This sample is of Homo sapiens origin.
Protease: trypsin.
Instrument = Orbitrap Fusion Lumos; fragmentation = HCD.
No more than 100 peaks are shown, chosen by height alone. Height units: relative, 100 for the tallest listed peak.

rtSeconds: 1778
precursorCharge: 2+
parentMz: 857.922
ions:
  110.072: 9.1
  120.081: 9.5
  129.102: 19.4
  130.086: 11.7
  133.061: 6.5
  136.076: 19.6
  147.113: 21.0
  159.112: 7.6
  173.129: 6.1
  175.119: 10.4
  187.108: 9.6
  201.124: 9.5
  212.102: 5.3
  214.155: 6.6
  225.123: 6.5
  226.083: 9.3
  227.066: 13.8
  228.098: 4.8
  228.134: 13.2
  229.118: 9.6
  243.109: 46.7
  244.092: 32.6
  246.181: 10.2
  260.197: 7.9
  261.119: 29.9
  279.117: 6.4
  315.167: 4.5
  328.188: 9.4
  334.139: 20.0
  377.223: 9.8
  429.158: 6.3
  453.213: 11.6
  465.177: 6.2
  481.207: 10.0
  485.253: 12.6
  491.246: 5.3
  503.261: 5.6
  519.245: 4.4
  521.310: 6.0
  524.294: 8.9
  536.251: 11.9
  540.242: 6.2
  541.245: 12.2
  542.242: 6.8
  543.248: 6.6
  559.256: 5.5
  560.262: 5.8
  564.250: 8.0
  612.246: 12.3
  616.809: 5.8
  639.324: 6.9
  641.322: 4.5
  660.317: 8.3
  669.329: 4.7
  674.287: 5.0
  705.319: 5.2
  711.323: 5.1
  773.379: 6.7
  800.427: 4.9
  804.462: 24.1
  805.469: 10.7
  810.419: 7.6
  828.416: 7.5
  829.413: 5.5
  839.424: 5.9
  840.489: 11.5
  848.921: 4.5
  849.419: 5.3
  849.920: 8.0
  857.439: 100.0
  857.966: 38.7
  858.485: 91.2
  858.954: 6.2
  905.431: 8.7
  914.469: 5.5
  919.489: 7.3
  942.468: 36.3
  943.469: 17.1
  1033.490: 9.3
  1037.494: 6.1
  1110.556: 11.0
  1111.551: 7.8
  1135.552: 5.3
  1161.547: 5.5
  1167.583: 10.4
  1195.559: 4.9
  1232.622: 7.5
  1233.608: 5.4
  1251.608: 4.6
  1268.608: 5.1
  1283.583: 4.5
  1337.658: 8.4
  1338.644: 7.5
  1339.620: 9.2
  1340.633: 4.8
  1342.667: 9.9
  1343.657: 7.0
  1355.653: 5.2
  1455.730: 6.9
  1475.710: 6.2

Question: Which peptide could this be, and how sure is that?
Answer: LDVYLSHNPAGTSVQN
Estimated confidence: 0.99
Other possibilities: none found

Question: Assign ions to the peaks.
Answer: 133.061 y1 +N, 261.119 y2 +Q, 773.379 y8, 229.118 b2 +LD, 328.188 b3 +V, 491.246 b4 +Y, 828.416 b7 +LSH, 942.468 b8 +N, 1110.556 b10 +PA, 1167.583 b11 +G, 1268.608 b12 +T, 1355.653 b13 +S, 243.109 y2-H2O, 244.092 y2-NH3, 810.419 b7-H2O, 1251.608 b12-NH3, 1337.658 b13-H2O, 1338.644 b13-NH3, 669.329 b13-H2O²⁺, 201.124 a2, 800.427 a7, 914.469 a8, 848.921 precursor-H2O²⁺, 849.419 precursor-NH3²⁺, 315.167 int. SVQ, 110.072 H immonium, 136.076 Y immonium, 829.413 b7 M+1, 849.920 precursor-NH3²⁺ M+1, 943.469 b8 M+1, 1111.551 b10 M+1

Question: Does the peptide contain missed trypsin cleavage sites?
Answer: Zero missed sites.

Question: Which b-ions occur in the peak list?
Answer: b2, b3, b4, b7, b8, b10, b11, b12 and b13.

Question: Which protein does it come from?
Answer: Gastric triacylglycerol lipase (LIPF, P07098), residues 275 to 290 (not unique: other genes encoding it, 1).